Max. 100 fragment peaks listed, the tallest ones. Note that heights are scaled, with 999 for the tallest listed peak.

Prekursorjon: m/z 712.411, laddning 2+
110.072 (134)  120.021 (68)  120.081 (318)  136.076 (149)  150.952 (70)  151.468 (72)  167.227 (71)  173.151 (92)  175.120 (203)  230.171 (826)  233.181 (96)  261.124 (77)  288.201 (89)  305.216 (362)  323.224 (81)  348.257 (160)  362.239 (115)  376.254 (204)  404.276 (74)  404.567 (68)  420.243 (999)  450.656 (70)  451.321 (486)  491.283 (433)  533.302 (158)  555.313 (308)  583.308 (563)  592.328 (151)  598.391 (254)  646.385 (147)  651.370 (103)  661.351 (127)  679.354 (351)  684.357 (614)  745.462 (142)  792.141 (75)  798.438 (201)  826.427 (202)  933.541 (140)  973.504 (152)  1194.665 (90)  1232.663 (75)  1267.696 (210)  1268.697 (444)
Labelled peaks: y1 = 451.321, b2 = 491.283, tag ion = 305.216, b4 = 679.354, imm. F = 120.081, y2 = 598.391, b1 = 376.254, b5 = 826.427, a5 = 798.438, a1 = 348.257, b6 = 973.504, b3 = 592.328, y3 = 745.462, y5 = 933.541, b4-H2O = 661.351, a4 = 651.370
Match: (tmtpro)-ADTSFFK(tmtpro)
Confidence in the match: very high, 99%
Modifications: a TMTpro tag on the N-terminus and a TMTpro tag on K7
Share of listed intensity explained: 39%
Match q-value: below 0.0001
From protein: TRPM8 channel-associated factor 1 (Tcaf1, Q8BNE1)
Species: Mus musculus
Measured neutral mass: 1422.807 Da

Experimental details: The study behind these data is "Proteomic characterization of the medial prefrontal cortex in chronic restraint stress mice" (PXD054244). The sample was sourced from Mus musculus. The sample: material: medial prefrontal cortex. The peptides result from digestion with trypsin. Spectra from Orbitrap Fusion Lumos.